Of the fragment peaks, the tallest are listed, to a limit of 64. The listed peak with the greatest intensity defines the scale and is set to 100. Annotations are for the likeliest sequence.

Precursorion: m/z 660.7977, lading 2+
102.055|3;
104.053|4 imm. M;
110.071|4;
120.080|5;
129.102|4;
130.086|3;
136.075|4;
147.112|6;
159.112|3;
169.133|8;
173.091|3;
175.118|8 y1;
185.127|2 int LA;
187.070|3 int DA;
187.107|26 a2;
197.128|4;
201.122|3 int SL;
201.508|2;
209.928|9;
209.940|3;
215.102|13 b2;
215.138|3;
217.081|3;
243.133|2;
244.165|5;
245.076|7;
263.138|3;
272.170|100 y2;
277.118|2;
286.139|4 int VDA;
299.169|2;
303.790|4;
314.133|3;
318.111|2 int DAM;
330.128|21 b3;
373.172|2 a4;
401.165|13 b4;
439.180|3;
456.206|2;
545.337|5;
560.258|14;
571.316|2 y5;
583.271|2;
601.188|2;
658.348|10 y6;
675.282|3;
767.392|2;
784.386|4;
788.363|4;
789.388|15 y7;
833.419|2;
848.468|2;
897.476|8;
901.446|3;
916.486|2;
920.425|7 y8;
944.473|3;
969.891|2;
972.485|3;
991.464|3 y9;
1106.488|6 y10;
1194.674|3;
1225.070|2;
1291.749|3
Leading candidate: DVDAMMSLADPR - secure, 99%
Theoretical neutral mass: 1319.5850 Da
Mass error: -3.1 ppm
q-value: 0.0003
Observed mass: 1319.581 Da
Peptide ends: one end was not made by the enzyme
Stretches of unproven order: D1-V2, L8-D10

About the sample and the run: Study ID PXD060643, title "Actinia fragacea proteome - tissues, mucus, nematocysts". The sample under study is from Actinia fragacea. Conditions of this sample: extract: SDT buffer protein extract, trypsin digest. Cleaved with trypsin. Acquisition details: instrument Q Exactive HF, fragmentation HCD.